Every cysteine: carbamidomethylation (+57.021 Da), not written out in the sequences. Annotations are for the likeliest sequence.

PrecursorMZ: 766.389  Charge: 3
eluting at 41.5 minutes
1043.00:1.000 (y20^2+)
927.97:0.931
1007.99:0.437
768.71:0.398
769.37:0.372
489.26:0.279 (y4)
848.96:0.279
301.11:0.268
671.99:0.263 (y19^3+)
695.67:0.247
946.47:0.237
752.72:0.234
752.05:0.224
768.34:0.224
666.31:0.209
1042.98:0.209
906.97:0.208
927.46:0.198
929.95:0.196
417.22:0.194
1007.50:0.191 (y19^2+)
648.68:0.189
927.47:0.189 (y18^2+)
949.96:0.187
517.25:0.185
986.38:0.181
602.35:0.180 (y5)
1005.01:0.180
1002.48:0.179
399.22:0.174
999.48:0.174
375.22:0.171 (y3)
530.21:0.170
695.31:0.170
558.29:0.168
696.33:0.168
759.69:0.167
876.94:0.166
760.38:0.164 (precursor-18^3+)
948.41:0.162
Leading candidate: VIACDGGGGALGHPK[Carbamyl]VYINLDK
Probability: 0.30

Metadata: Sample details: organism: Macaca fascicularis; material: sperm. Proteins were proteolysed with trypsin. Instrument: timsTOF Pro.